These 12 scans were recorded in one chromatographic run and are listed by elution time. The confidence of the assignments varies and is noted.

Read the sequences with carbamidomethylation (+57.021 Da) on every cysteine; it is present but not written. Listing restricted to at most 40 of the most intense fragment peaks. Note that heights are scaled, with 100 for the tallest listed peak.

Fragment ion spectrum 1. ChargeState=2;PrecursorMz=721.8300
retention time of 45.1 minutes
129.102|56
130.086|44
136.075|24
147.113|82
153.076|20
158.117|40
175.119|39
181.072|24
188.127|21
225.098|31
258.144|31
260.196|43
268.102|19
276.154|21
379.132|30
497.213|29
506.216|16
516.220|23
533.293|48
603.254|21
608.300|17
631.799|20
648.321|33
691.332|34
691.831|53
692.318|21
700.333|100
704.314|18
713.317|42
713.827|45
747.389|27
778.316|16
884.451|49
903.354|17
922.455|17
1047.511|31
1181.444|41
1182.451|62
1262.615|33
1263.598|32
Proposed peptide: [Carbamyl]-HSQYHVDGSLEK
Estimated probability: 99%
Close rivals: none
Explained intensity: 49%; From protein: Serine/threonine-protein phosphatase PGAM5, mitochondrial (PGAM5, Q96HS1); Species: Homo sapiens; Observed mass: 1441.645 Da
Ion assignments: 147.113: y1 +K, 276.154: y2 +E, 533.293: y5 +GSL, 648.321: y6 +D, 747.389: y7 +V, 884.451: y8 +H, 1047.511: y9 +Y, 1262.615: y11 +SQ, 631.799: y11(2+), 181.072: b1 +[Carbamyl]-H, 268.102: b2 +S, 129.102: y1-H2O, 130.086: y1-NH3, 258.144: y2-H2O, 379.132: b3-NH3, 778.316: b6-NH3, 153.076: a1, 713.317: parent-NH3(2+), 516.220: internal SQYH, 136.075: Y immonium

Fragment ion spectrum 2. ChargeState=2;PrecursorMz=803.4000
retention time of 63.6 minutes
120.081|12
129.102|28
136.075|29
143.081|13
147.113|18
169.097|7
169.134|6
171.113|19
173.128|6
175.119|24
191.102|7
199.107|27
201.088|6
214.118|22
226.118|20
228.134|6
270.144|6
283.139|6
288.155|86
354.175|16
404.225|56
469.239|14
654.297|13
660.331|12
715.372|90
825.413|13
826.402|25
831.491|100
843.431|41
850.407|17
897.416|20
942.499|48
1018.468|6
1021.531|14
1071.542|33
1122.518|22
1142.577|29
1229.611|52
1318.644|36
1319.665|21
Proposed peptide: AAAYSAQ[Deamidated]VQPVDGATR
Estimated probability: 90%
Close rivals: none
Explained intensity: 49%; From protein: UPF0488 protein C8orf33 (C8orf33, Q9H7E9); Species: Homo sapiens; Observed mass: 1604.785 Da
Ion assignments: 175.119: y1 +R, 404.225: y4 +GAT, 715.372: y7 +PVD, 843.431: y8 +Q, 942.499: y9 +V, 1071.542: y10 +Q[Deamidated], 1142.577: y11 +A, 1229.611: y12 +S, 143.081: b2 +AA, 214.118: b3 +A, 825.413: y8-H2O, 826.402: y8-NH3, 201.088: internal AQ[Deamidated], 226.118: internal QP, 228.134: internal VQ, 136.075: Y immonium

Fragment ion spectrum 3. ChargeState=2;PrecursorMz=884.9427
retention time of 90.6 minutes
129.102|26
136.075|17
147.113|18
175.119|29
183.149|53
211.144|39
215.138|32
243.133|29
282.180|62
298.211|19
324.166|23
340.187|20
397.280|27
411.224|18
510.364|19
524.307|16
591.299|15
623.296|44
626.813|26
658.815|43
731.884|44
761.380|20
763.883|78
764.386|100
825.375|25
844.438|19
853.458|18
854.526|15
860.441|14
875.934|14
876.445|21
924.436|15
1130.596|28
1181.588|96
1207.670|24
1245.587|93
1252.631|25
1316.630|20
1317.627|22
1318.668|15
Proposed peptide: ELPIAPSHVIEM[Oxidation]SSSR
Estimated probability: 90%
Close rivals: none
Explained intensity: 71%; From protein: RNA-binding protein 33 (RBM33, Q96EV2); Species: Homo sapiens; Observed mass: 1767.871 Da
Ion assignments: 175.119: y1 +R, 825.375: y7, 924.436: y8 +V, 1245.587: y11 +PSH, 623.296: y11(2+), 1316.630: y12 +A, 658.815: y12(2+), 763.883: y14(2+) +PI, 243.133: b2 +EL, 340.187: b3 +P, 524.307: b5 +IA, 761.380: y7-CH4SO, 860.441: y8-CH4SO, 1181.588: y11-CH4SO, 591.299: y11-CH4SO(2+), 1252.631: y12-CH4SO, 626.813: y12-CH4SO(2+), 731.884: y14-CH4SO(2+), 215.138: a2, 875.934: parent-H2O(2+), 282.180: internal PIA, 324.166: internal SHV, 764.386: y14(2+) iso1, 1317.627: y12 iso1

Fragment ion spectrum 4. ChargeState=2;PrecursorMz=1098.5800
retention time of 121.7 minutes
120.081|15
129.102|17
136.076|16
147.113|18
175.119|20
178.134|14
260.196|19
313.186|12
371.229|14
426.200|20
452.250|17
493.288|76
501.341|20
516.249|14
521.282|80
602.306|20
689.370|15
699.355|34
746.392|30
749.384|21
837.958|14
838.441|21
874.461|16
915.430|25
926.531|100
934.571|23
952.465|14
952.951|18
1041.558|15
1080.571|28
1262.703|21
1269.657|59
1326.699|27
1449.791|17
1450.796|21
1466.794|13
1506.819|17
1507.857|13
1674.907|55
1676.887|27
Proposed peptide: LAQAHPAGPPTLDPVNDLQLK with an M+1 precursor
Estimated probability: 90%
Close rivals: none
Explained intensity: 60%; From protein: Superkiller complex protein 2 (SKIC2, Q15477); Species: Homo sapiens; Observed mass: 2195.145 Da (M+1 peak)
Ion assignments: 147.113: y1 +K, 260.196: y2 +L, 501.341: y4 +LQ, 926.531: y8, 1449.791: y13, 1506.819: y14 +G, 1674.907: y16 +PA, 837.958: y16(2+), 313.186: b3 +LAQ, 521.282: b5 +AH, 689.370: b7 +PA, 746.392: b8 +G, 1041.558: b11 +PPT, 1269.657: b13 +LD, 129.102: y1-H2O, 371.229: y3-NH3, 493.288: a5, 426.200: internal DPVN, 1450.796: y13 iso1

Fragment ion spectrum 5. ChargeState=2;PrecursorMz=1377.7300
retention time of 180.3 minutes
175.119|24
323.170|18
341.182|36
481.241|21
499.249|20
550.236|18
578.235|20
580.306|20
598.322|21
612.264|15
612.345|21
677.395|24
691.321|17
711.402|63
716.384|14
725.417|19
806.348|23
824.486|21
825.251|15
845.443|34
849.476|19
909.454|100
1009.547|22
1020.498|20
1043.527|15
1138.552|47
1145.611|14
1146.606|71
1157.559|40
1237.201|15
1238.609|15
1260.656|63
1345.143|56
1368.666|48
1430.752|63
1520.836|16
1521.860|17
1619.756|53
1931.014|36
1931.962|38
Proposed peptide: VPAATSAIITNDGIGINPAQ[Deamidated]TAGNVFLK
Estimated probability: 85%
Close rivals: VPAATSAIITNDGIGIN[Deamidated]PAQTAGNVFLK (prob. 5%)
Positional isomers that this scan does not fully resolve.
Explained intensity: 37%; From protein: Ubiquitin-fold modifier 1 (UFM1, P61960); Species: Homo sapiens; Observed mass: 2753.445 Da
Ion assignments (top candidate): 677.395: y6, 849.476: y8 +TA, 1146.606: y11 +PAQ[Deamidated], 1260.656: y12 +N, 1430.752: y14 +GI, 1931.014: y19, 598.322: b7, 711.402: b8 +I, 824.486: b9 +I, 580.306: b7-H2O, 341.182: internal PAAT, 499.249: internal PAATSA

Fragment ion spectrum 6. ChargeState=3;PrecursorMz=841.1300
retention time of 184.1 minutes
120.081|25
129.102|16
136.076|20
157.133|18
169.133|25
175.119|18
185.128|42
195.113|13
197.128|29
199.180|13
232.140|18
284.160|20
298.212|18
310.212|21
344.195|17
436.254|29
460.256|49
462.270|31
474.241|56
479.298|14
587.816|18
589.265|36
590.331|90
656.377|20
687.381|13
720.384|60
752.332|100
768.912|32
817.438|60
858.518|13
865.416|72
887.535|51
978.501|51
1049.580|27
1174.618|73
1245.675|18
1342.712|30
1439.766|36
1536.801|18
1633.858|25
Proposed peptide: ALLPGPPLQPPPPAPVLLYDQGGGR with an M+1 precursor
Estimated probability: 85%
Close rivals: something else (prob. 15%)
Explained intensity: 85%; From protein: Dual specificity protein phosphatase 9 (DUSP9, Q99956); Species: Homo sapiens; Observed mass: 2520.368 Da (M+1 peak)
Ion assignments: 175.119: y1 +R, 232.140: y2 +G, 474.241: y5 +QGG, 589.265: y6 +D, 752.332: y7 +Y, 865.416: y8 +L, 978.501: y9 +L, 1174.618: y11 +PV, 587.816: y11(2+), 1342.712: y13 +PA, 1439.766: y14 +P, 720.384: y14(2+), 1536.801: y15 +P, 768.912: y15(2+), 1633.858: y16 +P, 817.438: y16(2+), 185.128: b2 +AL, 298.212: b3 +L, 887.535: b9, 157.133: a2, 169.133: internal PV-CO, 195.113: internal PP, 197.128: internal PV, 310.212: internal PVL, 436.254: internal PPLQ, 460.256: internal PPPPA, 462.270: internal PGPPL, 590.331: internal PGPPLQ, 136.076: Y immonium

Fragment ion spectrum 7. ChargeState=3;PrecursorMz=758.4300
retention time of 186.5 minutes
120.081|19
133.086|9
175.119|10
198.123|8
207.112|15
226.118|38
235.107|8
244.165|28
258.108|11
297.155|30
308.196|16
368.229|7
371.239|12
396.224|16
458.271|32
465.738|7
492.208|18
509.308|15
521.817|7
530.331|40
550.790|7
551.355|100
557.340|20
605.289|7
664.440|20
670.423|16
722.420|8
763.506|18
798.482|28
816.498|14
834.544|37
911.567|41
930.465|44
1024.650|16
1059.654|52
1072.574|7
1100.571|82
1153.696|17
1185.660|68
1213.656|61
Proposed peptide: RPLEATFDLGIPQAVLPPLPK with an M+1 precursor
Estimated probability: 90%
Close rivals: none
Explained intensity: 72%; From protein: Muscleblind-like protein 1 (MBNL1, Q9NR56); Species: Homo sapiens; Observed mass: 2272.268 Da (M+1 peak)
Ion assignments: 244.165: y2 +PK, 551.355: y5 +PPL, 664.440: y6 +L, 763.506: y7 +V, 834.544: y8 +A, 1059.654: y10 +PQ, 530.331: y10(2+), 930.465: b8, 465.738: b8(2+), 1100.571: b10 +LG, 550.790: b10(2+), 1213.656: b11 +I, 521.817: y10-NH3(2+), 175.119: b3-H2O(2+), 1072.574: a10, 1185.660: a11, 198.123: internal PQ-CO, 226.118: internal PQ, 297.155: internal PQA, 308.196: internal LPP, 396.224: internal GIPQ, 509.308: internal PQAVL, 120.081: F immonium
Apparently also in the isolation window: SFQEILQIVSPVR (2+, m/z 758.43): 235.107: b2, 371.239: y3, 458.271: y4, 492.208: b4, 557.340: y5, 605.289: b5, 670.423: y6, 798.482: y7, 911.567: y8, 1024.650: y9, 1153.696: y10

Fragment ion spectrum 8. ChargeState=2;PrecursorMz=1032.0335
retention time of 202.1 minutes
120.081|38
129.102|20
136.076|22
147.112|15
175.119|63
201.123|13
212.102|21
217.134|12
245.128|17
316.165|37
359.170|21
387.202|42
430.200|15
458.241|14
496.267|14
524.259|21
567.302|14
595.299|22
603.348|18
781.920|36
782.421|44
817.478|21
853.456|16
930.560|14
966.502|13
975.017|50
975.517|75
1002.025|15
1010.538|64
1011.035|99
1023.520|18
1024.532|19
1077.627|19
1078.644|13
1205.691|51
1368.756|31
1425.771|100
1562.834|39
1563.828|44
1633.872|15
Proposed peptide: [Carbamyl]-APFAAHGYGAFLTLSILDR
Estimated probability: 99%
Close rivals: none
Explained intensity: 72%; From protein: Proteasome subunit beta type-2 (PSMB2, P49721); Species: Homo sapiens; Observed mass: 2062.052 Da
Ion assignments: 175.119: y1 +R, 603.348: y5, 817.478: y7 +TL, 930.560: y8 +L, 1077.627: y9 +F, 1205.691: y11 +GA, 1368.756: y12 +Y, 1425.771: y13 +G, 1562.834: y14 +H, 781.920: y14(2+), 1633.872: y15 +A, 975.017: y18(2+) +PFA, 212.102: b2 +[Carbamyl]-AP, 359.170: b3 +F, 966.502: y18-NH3(2+), 1023.520: parent-NH3(2+), 201.123: internal LS, 217.134: internal PF-CO, 245.128: internal PF, 316.165: internal PFA, 387.202: internal PFAA, 524.259: internal PFAAH, 120.081: F immonium, 136.076: Y immonium, 782.421: y14(2+) iso1, 975.517: y18(2+) iso1, 1563.828: y14 iso1

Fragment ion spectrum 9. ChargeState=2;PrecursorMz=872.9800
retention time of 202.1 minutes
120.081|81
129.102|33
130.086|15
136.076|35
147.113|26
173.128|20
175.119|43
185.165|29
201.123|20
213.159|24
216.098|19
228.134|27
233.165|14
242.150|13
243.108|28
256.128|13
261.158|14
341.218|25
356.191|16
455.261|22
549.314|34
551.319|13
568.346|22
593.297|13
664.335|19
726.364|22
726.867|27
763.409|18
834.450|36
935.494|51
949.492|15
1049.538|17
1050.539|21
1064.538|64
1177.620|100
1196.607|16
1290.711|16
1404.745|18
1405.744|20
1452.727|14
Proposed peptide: LVQNIIQ[Deamidated]TAVDQFVR
Estimated probability: 99%
Close rivals: none
Explained intensity: 66%; From protein: A-kinase anchor protein 12 (AKAP12, Q02952); Species: Homo sapiens; Observed mass: 1743.945 Da
Ion assignments: 175.119: y1 +R, 549.314: y4 +QFV, 664.335: y5 +D, 763.409: y6 +V, 834.450: y7 +A, 935.494: y8 +T, 1064.538: y9 +Q[Deamidated], 1177.620: y10 +I, 1290.711: y11 +I, 1404.745: y12 +N, 213.159: b2 +LV, 341.218: b3 +Q, 455.261: b4 +N, 568.346: b5 +I, 551.319: b5-NH3, 185.165: a2, 228.134: internal VQ, 243.108: internal QN, 356.191: internal QNI, 120.081: F immonium, 1405.744: y12 iso1

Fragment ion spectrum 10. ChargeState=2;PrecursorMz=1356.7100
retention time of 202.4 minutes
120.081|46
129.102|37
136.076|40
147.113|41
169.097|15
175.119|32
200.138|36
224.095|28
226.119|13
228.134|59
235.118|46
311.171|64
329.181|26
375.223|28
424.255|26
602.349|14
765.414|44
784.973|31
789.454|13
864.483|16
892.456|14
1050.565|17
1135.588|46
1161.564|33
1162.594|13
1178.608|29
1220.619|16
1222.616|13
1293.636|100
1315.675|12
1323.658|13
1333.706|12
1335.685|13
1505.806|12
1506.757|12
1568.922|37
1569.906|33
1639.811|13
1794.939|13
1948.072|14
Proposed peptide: NITLPHLESQSLSIQWVYNILDK with an M+1 precursor
Estimated probability: 65%
Close rivals: NITLPHLESQSLSIQ[Deamidated]WVYNILDK (prob. 25%)
From protein: m7GpppX diphosphatase (DCPS, Q96C86); Species: Homo sapiens; Observed mass: 2711.405 Da (M+1 peak)
Ion assignments (top candidate): 147.113: y1 +K, 375.223: y3 +LD, 602.349: y5 +NI, 765.414: y6 +Y, 864.483: y7 +V, 1050.565: y8 +W, 1178.608: y9 +Q, 1135.588: y19(2+), 228.134: b2 +NI, 329.181: b3 +T, 789.454: b7, 1220.619: b11, 1333.706: b12 +L, 129.102: y1-H2O, 311.171: b3-H2O, 424.255: b4-H2O, 200.138: a2, 235.118: internal PH, 136.076: Y immonium

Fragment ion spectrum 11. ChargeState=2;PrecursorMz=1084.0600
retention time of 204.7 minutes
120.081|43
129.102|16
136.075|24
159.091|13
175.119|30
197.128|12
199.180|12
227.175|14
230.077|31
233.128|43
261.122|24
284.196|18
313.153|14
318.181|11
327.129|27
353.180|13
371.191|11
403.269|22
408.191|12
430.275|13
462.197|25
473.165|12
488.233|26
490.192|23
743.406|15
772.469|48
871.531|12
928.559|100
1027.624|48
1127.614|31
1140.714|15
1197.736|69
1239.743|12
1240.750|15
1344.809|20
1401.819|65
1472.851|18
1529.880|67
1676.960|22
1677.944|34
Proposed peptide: DNPYFGAGFGLVGVGTALALAR with an M+1 precursor
Estimated probability: 85%
Close rivals: something else (prob. 15%)
Explained intensity: 74%; From protein: Mitochondrial chaperone BCS1 (BCS1L, Q9Y276); Species: Homo sapiens; Observed mass: 2166.105 Da (M+1 peak)
Ion assignments: 175.119: y1 +R, 430.275: y4 +ALA, 772.469: y8, 871.531: y9 +V, 928.559: y10 +G, 1027.624: y11 +V, 1140.714: y12 +L, 1197.736: y13 +G, 1344.809: y14 +F, 1401.819: y15 +G, 1472.851: y16 +A, 1529.880: y17 +G, 1676.960: y18 +F, 230.077: b2 +DN, 327.129: b3 +P, 490.192: b4 +Y, 473.165: b4-NH3, 462.197: a4, 233.128: internal PY-CO, 261.122: internal PY, 318.181: internal FGL, 408.191: internal PYF, 120.081: F immonium, 136.075: Y immonium

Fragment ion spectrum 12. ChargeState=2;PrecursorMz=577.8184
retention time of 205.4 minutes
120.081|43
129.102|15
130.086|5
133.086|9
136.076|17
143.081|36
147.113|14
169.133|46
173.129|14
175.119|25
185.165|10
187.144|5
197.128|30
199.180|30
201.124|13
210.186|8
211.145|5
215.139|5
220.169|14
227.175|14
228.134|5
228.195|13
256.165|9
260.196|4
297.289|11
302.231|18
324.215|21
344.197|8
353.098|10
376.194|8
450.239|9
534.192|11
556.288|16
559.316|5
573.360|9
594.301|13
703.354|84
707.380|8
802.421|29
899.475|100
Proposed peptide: [Carbamyl]-VLPVFYFAR
Estimated probability: 99%
Close rivals: none
Explained intensity: 62%; From protein: Ubiquitin carboxyl-terminal hydrolase 19 (USP19, O94966); Species: Homo sapiens; Observed mass: 1153.622 Da
Ion assignments: 175.119: y1 +R, 556.288: y4 +YFA, 703.354: y5 +F, 802.421: y6 +V, 899.475: y7 +P, 450.239: y7(2+), 143.081: b1 +[Carbamyl]-V, 256.165: b2 +L, 376.194: y3-NH3, 169.133: internal PV-CO, 197.128: internal PV, 211.145: internal LP, 344.197: internal PVF, 120.081: F immonium, 136.076: Y immonium

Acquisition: The sample analysed here came from Homo sapiens. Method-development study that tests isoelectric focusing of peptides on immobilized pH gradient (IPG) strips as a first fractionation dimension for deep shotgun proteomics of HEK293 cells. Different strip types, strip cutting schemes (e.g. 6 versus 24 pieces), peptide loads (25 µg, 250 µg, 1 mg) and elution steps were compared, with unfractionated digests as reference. The proteins underwent trypsin digestion. Ions fragmented via HCD.